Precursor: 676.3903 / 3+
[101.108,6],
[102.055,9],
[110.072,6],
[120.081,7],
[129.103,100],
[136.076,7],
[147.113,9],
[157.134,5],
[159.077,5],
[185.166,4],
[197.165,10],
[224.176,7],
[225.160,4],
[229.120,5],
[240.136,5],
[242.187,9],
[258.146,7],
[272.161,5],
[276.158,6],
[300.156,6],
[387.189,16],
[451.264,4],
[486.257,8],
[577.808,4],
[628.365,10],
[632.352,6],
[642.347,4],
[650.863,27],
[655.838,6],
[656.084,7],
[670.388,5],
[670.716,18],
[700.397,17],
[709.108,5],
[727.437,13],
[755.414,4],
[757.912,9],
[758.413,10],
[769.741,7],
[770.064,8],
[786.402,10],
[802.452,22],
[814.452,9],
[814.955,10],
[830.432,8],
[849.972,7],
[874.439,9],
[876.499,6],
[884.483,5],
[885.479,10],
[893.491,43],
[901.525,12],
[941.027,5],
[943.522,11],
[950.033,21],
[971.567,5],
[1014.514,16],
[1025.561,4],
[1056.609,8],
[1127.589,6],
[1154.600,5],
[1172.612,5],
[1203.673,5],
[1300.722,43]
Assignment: KLSAIDVPFLLNRFHEK
Confidence: 0.99
Alternative assignments: none close
Modifications: none; Chemical formula: C95H151N25O24; Precursor error: +6.3 ppm; Matched intensity: 73%; Cleavages seen: 13 of 16; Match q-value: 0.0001; Measured neutral mass: 2026.149 Da; Order not shown by the fragments: N12-H15
Fragment assignments: y1+ at 147.113, y2+ at 276.158, y6+ at 830.432, y7+ at 943.522, y8+ at 1056.609, y9+ at 1203.673, y10+ at 1300.722, y10++ at 650.863, y11++ at 700.397, y12++ at 757.912, y13++ at 814.452, y14++ at 849.972, y15++ at 893.491, y16++ at 950.033, b2+ at 242.187, b6+ at 628.365, b7+ at 727.437, b9+ at 971.567, b15++ at 876.499, b16++ at 941.027, y1-H2O+ at 129.103, y2-H2O+ at 258.146, y10-NH3++ at 642.347, y15-H2O++ at 884.483, b2-H2O+ at 224.176, b2-NH3+ at 225.160, a1+ at 101.108, precursor-H2O+++ at 670.388, precursor-NH3+++ at 670.716, int. SA at 159.077, int. ID at 229.120, int. LSA at 272.161, int. AID at 300.156, int. SAID at 387.189, imm(E) at 102.055, imm(H) at 110.072, imm(F) at 120.081, y12++ M+1 at 758.413, y13++ M+1 at 814.955

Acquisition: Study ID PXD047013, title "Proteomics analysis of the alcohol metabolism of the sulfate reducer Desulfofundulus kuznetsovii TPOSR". The sample is from Desulfofundulus sp. TPOSR. Experimental condition: strain: TPOSR (DSM 110707); genome: GCF_011393055.1; material: cells; treatment: lactate (20 mM) as electron donor; time: mid-exponential phase. Proteins were digested with trypsin. Spectra were acquired by HCD fragmentation; the instrument was Orbitrap Exploris 480.